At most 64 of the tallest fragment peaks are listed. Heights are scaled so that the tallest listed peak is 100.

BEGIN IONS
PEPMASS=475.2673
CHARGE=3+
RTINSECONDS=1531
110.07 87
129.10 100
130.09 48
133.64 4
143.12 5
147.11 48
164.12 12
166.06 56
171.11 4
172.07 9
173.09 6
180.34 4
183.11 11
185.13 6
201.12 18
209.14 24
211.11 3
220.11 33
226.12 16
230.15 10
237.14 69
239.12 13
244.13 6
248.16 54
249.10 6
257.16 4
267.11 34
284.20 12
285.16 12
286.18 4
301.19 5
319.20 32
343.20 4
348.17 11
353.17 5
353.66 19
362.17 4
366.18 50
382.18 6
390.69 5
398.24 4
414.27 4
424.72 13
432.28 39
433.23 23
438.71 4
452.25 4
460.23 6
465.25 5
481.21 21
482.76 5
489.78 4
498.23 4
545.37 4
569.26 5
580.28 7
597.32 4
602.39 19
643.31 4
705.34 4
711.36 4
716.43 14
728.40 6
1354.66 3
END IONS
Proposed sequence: VHEVDKNGILATK
Reliability: 0.99
Also possible: none in contention
Modifications: none | Molecular formula: C62H106N18O20 | Calculated mass: 1422.7831 Da | Share of listed intensity explained: 72% | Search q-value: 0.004 | Neutral mass: 1422.780 Da | Residues whose order the peaks leave open: V1-H2
Marked peaks: imm. H at 110.07; y1-18 at 129.10; y1-17 at 130.09; int(GI-28) at 143.12; y1 at 147.11; int(GI) at 171.11; int(NG) at 172.07; int(AT) at 173.09; int(LA) at 185.13; a2 at 209.14; y2-18 at 230.15; b2 at 237.14; int(HE-28) at 239.12; int(DK) at 244.13; y2 at 248.16; int(HE-18) at 249.10; int(HE) at 267.11; int(GIL) at 284.20; int(NGI) at 285.16; int(LAT) at 286.18; y3-18 at 301.19; y3 at 319.20; int(VDK) at 343.20; b3-18 at 348.17; b3 at 366.18; int(NGIL) at 398.24; y4-18 at 414.27; y4 at 432.28; b4 at 465.25; int(HEVD) at 481.21; y5 at 545.37; b5 at 580.28; y6 at 602.39; y7 at 716.43

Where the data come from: The biological material was derived from Haloferax volcanii. Sample details: material: cytoplasmic extract, nickel affinity eluate; extract: His6-tag co-affinity isolation, tryptic digest. Digestion of the proteins employed trypsin. Mass spectrometer: LTQ Orbitrap Velos. Fragmentation method: HCD.